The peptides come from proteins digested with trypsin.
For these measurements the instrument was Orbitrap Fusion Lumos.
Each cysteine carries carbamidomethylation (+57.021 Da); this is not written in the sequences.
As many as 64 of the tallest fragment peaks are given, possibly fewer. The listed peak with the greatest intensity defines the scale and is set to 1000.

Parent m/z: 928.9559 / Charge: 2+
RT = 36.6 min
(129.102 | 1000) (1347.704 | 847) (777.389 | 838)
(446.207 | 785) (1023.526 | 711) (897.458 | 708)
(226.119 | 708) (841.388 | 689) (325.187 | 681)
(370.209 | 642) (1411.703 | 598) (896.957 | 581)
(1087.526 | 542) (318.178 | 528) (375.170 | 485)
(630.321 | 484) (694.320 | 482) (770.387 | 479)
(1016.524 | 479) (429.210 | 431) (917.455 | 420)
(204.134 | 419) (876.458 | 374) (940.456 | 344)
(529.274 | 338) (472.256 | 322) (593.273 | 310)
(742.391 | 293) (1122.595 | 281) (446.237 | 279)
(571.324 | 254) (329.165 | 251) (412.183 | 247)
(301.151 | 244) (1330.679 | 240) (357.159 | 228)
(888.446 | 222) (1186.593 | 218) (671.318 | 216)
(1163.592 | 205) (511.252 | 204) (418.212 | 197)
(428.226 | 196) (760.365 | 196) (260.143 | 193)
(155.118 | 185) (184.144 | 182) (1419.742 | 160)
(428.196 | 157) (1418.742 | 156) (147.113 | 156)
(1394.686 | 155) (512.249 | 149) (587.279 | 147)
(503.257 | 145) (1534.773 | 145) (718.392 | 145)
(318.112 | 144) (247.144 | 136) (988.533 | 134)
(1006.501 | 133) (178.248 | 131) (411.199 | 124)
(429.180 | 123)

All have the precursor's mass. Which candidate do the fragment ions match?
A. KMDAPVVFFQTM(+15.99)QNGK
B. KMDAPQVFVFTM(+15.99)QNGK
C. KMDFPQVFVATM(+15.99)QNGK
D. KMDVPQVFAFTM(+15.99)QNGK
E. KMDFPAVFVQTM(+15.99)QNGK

B, i.e. KMDAPQVFVFTM(+15.99)QNGK. Tally of matched b and y ions: 11 for A, 19 for B, 9 for C, 11 for D and 9 for E.

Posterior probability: 99%
Matched peaks: 147.113 = y1, 204.134 = y2, 318.178 = y3, 446.237 = y4, 593.273 = y5, 694.320 = y6, 841.388 = y7, 940.456 = y8, 1087.526 = y9, 1186.593 = y10, 1411.703 = y12, 260.143 = b2, 375.170 = b3, 446.207 = b4, 671.318 = b6, 770.387 = b7, 917.455 = b8, 1016.524 = b9, 1163.592 = b10, 129.102 = y1-18, 301.151 = y3-17, 428.226 = y4-18, 429.210 = y4-17, 529.274 = y5-64, 630.321 = y6-64, 777.389 = y7-64, 876.458 = y8-64, 1023.526 = y9-64, 1122.595 = y10-64, 1347.704 = y12-64, 1394.686 = y12-17, 1418.742 = y13-64, 357.159 = b3-18, 428.196 = b4-18, 429.180 = b4-17, 418.212 = a4, 742.391 = a7, 988.533 = a9, 896.957 = prec-64^2, 226.119 = internal-PQ, 247.144 = internal-VF, 318.112 = internal-MDA, 325.187 = internal-PQV, 412.183 = internal-DAPQ, 472.256 = internal-PQVF, 571.324 = internal-PQVFV, 718.392 = internal-PQVFVF, 897.458 = prec-64^2 iso1, 1419.742 = y13-64 iso1